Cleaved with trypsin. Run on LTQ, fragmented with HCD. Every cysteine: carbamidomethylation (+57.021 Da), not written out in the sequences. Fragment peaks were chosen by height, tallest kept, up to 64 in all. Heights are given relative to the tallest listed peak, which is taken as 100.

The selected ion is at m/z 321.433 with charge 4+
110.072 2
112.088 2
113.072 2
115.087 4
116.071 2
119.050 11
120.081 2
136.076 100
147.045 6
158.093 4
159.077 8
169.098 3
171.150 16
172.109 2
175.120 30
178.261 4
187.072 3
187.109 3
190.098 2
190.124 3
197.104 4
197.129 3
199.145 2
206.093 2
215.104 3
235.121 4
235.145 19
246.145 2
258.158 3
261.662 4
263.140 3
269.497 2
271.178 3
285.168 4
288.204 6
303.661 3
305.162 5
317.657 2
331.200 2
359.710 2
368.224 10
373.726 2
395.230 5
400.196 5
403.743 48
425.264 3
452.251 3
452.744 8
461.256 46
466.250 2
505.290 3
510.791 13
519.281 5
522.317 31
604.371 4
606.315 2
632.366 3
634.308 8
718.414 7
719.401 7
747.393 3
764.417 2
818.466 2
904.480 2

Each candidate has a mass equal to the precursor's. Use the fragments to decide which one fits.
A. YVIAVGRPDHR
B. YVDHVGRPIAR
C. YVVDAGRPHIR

Option C: YVVDAGRPHIR. b and y ions matched in the spectrum: 3 for A, 4 for B and 11 for C.

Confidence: 99%
Annotation: imm H (110.07); imm R-NH3 (112.09); imm Y (136.08); y1-NH3 (158.09); internal-DA-CO (159.08); internal-VV-CO (171.15); y1 (175.12); internal-DA (187.07); internal-VD-CO (187.11); internal-VV (199.15); internal-VD (215.10); internal-PH (235.12); a2 (235.15); y4 2+ (261.66); b2 (263.14); y7 3+ (269.50); y2-NH3 (271.18); internal-AGR (285.17); y2 (288.20); y5-NH3 2+ (331.20); y6-NH3 2+ (359.71); y6 2+ (368.22); y7-NH3 2+ (395.23); internal-DAGR (400.20); y7 2+ (403.74); y3 (425.26); y8-H2O 2+ (452.25); y8-NH3 2+ (452.74); y8 2+ (461.26); y4-NH3 (505.29); y9 2+ (510.79); y4 (522.32); y6-NH3 (718.41); y8-NH3 (904.48)